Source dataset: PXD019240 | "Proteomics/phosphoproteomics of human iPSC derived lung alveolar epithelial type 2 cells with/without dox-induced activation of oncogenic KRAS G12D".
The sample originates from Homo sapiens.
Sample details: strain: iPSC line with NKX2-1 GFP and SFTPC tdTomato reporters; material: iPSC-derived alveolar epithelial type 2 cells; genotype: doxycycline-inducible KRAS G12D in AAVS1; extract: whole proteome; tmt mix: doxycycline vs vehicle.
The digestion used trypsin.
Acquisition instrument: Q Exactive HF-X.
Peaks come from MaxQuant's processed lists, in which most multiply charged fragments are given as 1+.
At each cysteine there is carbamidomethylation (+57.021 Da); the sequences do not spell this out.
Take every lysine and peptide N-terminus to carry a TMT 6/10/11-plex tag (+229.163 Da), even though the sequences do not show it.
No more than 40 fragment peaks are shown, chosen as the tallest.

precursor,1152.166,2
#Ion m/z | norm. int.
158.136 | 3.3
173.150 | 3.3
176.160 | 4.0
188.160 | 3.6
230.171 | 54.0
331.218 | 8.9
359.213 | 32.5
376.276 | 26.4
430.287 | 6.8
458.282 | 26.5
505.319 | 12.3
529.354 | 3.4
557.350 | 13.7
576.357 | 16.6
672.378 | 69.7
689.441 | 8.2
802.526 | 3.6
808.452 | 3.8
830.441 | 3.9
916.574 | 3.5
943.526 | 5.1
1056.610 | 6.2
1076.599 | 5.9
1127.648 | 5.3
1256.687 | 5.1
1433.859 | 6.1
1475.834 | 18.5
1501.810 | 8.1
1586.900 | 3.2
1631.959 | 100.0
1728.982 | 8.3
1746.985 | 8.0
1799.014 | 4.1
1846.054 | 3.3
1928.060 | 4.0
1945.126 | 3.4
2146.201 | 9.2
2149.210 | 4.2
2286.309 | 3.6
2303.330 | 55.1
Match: EVVDPTKCNLLAEK
Probability correct: 99%
Lower-ranked matches: none
Chemical formula: C93[13C]12H178N21[15N]3O30S | Monoisotopic mass: 2302.3175 Da | Matched intensity: 87% | Protein: Alpha-2-HS-glycoprotein (AHSG, P12763) | Position in protein: 212-225 | Observed mass: 2302.317 Da
Labelled peaks:
m/z 230.171: intact tag
m/z 331.218: a1
m/z 359.213: b1
m/z 376.276: y1
m/z 430.287: a2
m/z 458.282: b2
m/z 505.319: y2
m/z 529.354: a3
m/z 557.350: b3
m/z 576.357: y3
m/z 672.378: b4
m/z 689.441: y4
m/z 802.526: y5
m/z 830.441: PTKCN internal
m/z 916.574: y6
m/z 943.526: PTKCNL internal
m/z 1076.599: y7
m/z 1433.859: y8
m/z 1501.810: b9
m/z 1631.959: y10
m/z 1728.982: y11-H2O
m/z 1746.985: y11
m/z 1799.014: b12
m/z 1846.054: y12
m/z 1928.060: b13
m/z 1945.126: y13
m/z 2303.330: precursor